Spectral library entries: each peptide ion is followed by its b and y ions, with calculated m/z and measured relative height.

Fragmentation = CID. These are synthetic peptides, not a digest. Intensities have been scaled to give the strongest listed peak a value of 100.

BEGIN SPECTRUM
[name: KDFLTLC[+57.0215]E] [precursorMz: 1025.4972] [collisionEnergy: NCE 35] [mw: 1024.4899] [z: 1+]
|mass/charge|Relative intensity|Annotation|
|---:|---:|---:|
|308.091|5|y2|
|391.198|4|b3|
|421.175|4|y3|
|504.282|22|b4|
|522.223|4|y4|
|605.329|20|b5|
|635.307|8|y5|
|718.413|100|b6|
|782.375|14|y6|
|878.444|88|b7|
|897.402|3|y7|
END SPECTRUM

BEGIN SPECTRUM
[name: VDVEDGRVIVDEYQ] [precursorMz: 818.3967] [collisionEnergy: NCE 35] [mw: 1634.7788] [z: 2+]
|mass/charge|Relative intensity|Annotation|
|---:|---:|---:|
|314.171|5|b3|
|443.214|15|b4|
|558.241|35|b5|
|597.293|40|y10++|
|599.309|10|b11++|
|615.262|50|b6|
|661.815|15|y11++|
|711.349|100|y12++|
|768.862|5|y13++|
|983.516|5|b9|
|1021.531|35|y8|
|1078.553|90|y9|
|1082.584|10|b10|
|1193.580|65|y10|
|1322.622|30|y11|
END SPECTRUM

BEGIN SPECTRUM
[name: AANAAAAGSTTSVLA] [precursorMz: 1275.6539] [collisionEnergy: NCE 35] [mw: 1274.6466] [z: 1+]
|mass/charge|Relative intensity|Annotation|
|---:|---:|---:|
|541.273|2|b7|
|598.294|4|b8|
|685.326|5|b9|
|735.388|4|y8|
|786.374|6|b10|
|806.425|9|y9|
|877.463|5|y10|
|887.422|9|b11|
|948.500|2|y11|
|974.454|7|b12|
|1019.537|29|y12|
|1073.522|47|b13|
|1133.580|11|y13|
|1186.606|100|b14|
|1204.617|6|y14|
END SPECTRUM

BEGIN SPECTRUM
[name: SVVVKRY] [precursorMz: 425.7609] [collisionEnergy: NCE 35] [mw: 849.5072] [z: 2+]
|mass/charge|Relative intensity|Annotation|
|---:|---:|---:|
|182.081|5|y1|
|187.108|22|b2|
|283.176|2|y4++|
|286.176|14|b3|
|332.711|100|y5++|
|335.224|7|b6++|
|338.182|7|y2|
|382.245|8|y6++|
|385.245|3|b4|
|466.277|27|y3|
|565.346|43|y4|
|664.414|52|y5|
|669.441|2|b6|
END SPECTRUM

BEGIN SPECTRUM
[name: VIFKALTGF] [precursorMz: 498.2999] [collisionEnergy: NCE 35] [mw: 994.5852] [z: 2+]
|mass/charge|Relative intensity|Annotation|
|---:|---:|---:|
|166.086|2|y1|
|213.160|22|b2|
|223.108|4|y2|
|324.155|8|y3|
|360.228|2|b3|
|392.224|2|y7++|
|415.760|1|b8++|
|437.239|1|y4|
|448.766|4|y8++|
|488.323|5|b4|
|508.277|1|y5|
|636.372|6|y6|
|672.444|14|b6|
|773.492|8|b7|
|783.440|100|y7|
|830.513|6|b8|
|896.524|1|y8|
END SPECTRUM

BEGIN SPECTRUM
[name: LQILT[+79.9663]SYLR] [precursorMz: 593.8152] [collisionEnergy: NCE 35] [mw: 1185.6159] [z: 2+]
|mass/charge|Relative intensity|Annotation|
|---:|---:|---:|
|175.119|6|y1|
|242.150|62|b2|
|288.203|14|y2|
|355.234|36|b3|
|451.266|14|y3|
|468.318|13|b4|
|473.244|5|y7++|
|537.273|11|y8++|
|538.298|21|y4|
|719.312|26|y5|
|736.364|1|b6|
|832.396|45|y6|
|899.427|3|b7|
|945.481|100|y7|
|1012.511|5|b8|
END SPECTRUM

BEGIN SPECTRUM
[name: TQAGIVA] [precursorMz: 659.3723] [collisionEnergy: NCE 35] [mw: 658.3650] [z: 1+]
|mass/charge|Relative intensity|Annotation|
|---:|---:|---:|
|230.114|4|b2|
|301.151|3|b3|
|358.172|4|b4|
|430.266|14|y5|
|471.256|75|b5|
|570.325|100|b6|
END SPECTRUM

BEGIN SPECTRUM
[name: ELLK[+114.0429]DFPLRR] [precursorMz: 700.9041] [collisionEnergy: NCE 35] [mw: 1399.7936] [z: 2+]
|mass/charge|Relative intensity|Annotation|
|---:|---:|---:|
|243.134|5|b2|
|331.220|2|y2|
|344.716|7|y5++|
|356.218|6|b3|
|357.195|1|b5++|
|402.230|2|y6++|
|479.256|1|b7++|
|523.299|8|y7++|
|541.357|8|y4|
|579.841|8|y8++|
|598.356|4|b4|
|613.848|3|b9++|
|636.383|43|y9++|
|688.425|100|y5|
|713.383|14|b5|
|803.452|5|y6|
|860.451|2|b6|
|1045.590|1|y7|
|1070.588|1|b8|
|1226.689|16|b9|
END SPECTRUM

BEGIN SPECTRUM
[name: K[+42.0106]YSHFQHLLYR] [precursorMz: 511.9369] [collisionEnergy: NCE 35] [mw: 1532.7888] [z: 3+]
|mass/charge|Relative intensity|Annotation|
|---:|---:|---:|
|175.119|3|y1|
|279.637|1|b4++|
|334.176|9|b2|
|338.182|9|y2|
|351.208|17|y5++|
|415.238|1|y6++|
|417.201|8|b6++|
|421.208|5|b3|
|451.266|42|y3|
|485.730|45|b7++|
|488.772|14|y7++|
|542.272|29|b8++|
|557.301|16|y8++|
|558.267|7|b4|
|564.350|42|y4|
|598.814|6|b9++|
|600.817|100|y9++|
|680.346|3|b10++|
|682.349|26|y10++|
|701.409|15|y5|
|705.336|4|b5|
|829.468|5|y6|
|833.394|15|b6|
|970.453|4|b7|
|976.536|6|y7|
END SPECTRUM

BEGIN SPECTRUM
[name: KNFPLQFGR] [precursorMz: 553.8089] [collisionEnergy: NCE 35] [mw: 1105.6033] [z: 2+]
|mass/charge|Relative intensity|Annotation|
|---:|---:|---:|
|175.119|1|y1|
|232.140|3|y2|
|243.145|5|b2|
|244.137|2|b4++|
|359.206|9|y6++|
|379.209|9|y3|
|390.214|11|b3|
|432.740|8|y7++|
|438.242|1|b7++|
|466.753|1|b8++|
|487.266|2|b4|
|489.761|5|y8++|
|507.267|7|y4|
|600.350|2|b5|
|620.352|6|y5|
|717.404|100|y6|
|728.409|3|b6|
|864.473|47|y7|
|875.477|2|b7|
|932.499|1|b8|
|978.516|75|y8|
END SPECTRUM